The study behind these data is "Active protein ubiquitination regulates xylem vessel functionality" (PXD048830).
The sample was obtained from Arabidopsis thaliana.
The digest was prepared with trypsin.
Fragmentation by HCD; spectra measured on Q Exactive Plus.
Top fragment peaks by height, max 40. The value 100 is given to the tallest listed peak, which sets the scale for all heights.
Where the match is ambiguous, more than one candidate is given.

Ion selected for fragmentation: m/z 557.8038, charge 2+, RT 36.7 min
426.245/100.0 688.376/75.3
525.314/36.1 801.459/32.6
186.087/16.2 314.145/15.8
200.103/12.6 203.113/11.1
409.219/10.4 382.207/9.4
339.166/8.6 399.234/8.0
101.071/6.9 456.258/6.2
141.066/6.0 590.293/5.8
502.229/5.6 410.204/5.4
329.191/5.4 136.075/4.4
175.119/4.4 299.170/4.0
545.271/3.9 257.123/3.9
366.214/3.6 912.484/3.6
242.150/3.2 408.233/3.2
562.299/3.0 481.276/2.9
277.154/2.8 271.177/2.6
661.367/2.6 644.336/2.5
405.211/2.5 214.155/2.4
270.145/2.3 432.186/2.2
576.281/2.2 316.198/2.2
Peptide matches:
1) GGAQLYVPPGR (99%)
Modifications: none; Precursor error: -0.0 ppm; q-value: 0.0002
Fragment annotation: y1 175.119, y3 329.191, y4 426.245, y5 525.314, y6 688.376, y7 801.459, b3 186.087, b4 314.145, b6 590.293, y4-H2O 408.233, y8-NH3 912.484, b5-H2O 409.219, b5-NH3 410.204, a6 562.299, int. AQ 200.103, int. QL-CO 214.155, int. QL 242.150, int. GAQ 257.123, int. LY 277.154, int. QLY 405.211, immonium Q 101.071, immonium Y 136.075